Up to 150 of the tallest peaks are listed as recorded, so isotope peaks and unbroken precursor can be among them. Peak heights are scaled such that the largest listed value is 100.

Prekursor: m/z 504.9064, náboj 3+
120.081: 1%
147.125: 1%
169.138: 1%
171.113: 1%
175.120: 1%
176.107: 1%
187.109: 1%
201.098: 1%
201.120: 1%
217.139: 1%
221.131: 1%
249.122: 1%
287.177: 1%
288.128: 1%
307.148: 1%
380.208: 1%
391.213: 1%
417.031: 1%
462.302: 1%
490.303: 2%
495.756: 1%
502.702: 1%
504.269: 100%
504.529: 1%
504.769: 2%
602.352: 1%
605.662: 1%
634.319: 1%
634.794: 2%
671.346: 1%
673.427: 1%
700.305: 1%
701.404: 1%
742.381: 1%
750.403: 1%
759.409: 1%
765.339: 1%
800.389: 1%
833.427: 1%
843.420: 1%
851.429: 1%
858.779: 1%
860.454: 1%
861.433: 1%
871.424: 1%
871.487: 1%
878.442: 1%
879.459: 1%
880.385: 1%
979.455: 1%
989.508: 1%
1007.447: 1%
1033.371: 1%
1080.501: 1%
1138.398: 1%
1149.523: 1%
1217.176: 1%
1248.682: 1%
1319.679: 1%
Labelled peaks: 634.79 is y11^2, 217.14 is a2, 175.12 is y1, 880.39 is y7, 634.32 is y5, 979.46 is y8, 1080.50 is y9, 1149.52 is y10-H2O
Match: IMTSTVDMKDESR (0.99)
PTMs: none | Share of listed intensity explained: 4% | Backbone bonds with an ion: 6 of 12 | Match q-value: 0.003 | Residues whose order the peaks leave open: I1-M2, T3-S4, D7-M8, K9-S12

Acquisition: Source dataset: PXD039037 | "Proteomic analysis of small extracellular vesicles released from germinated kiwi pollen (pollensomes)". The sample analysed here came from Actinidia chinensis. Digestion of the proteins employed trypsin. MS used: TripleTOF 6600.